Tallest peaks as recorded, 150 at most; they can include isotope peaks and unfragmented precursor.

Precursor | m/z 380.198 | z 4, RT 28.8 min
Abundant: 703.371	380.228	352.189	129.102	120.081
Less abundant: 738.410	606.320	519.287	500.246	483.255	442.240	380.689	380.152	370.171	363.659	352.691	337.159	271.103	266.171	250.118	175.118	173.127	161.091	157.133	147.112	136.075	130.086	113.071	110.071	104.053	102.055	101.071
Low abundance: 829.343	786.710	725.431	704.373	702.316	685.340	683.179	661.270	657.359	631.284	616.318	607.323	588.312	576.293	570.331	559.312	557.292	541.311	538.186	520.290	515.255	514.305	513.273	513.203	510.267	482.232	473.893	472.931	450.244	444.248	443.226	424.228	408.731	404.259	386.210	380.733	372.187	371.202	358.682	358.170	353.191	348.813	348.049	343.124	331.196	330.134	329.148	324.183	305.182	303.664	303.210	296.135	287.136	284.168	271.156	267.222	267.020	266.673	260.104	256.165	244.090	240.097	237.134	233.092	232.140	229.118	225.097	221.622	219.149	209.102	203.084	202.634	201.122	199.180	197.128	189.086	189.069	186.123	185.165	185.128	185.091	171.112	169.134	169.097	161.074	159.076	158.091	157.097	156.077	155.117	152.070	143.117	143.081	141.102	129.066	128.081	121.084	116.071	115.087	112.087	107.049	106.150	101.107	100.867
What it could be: {"KADGAGMALPSDTKR": "99%"}
Modifications: none | Explained intensity: 34% | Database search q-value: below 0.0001 | Protein: AP-1 complex subunit gamma (AXG93_684s1310, A0A176W8X5) | Location: 733-747 | Measured neutral mass: 1516.763 Da
Peaks accounted for:
101.107  a1+
104.053  immonium M
112.087  immonium R-NH3
158.091  y1-NH3+
175.118  y1+
202.634  y3++
244.090  int(ADG)
260.104  int(AGM)
303.210  y2+
303.664  y5++
352.189  y6++
352.691  y6++ isotope
353.191  y6++ 2nd isotope
372.187  b4+
404.259  y3+
408.731  y7++
443.226  b5+
444.248  y8++
482.232  b6-H2O+
500.246  b6+
519.287  y4+
520.290  y4+ isotope
588.312  y5-H2O+
606.320  y5+
607.323  y5+ isotope
631.284  b7+
702.316  b8+
703.371  y6+
704.373  y6+ isotope

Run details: In terms of species, the sample is from Marchantia polymorpha. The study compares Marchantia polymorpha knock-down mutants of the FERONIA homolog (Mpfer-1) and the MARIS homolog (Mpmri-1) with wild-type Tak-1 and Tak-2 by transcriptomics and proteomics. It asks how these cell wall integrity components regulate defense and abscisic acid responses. Experimental condition: run type: fraction series; material: thallus with rhizoids; pooled conditions: Tak-1, Tak-2, Mpfer-1, Mpmri-1; extract: strong cation exchange fractionation; fraction: SCX fraction 8. The digestion used trypsin. Acquisition: HCD on Q Exactive Plus.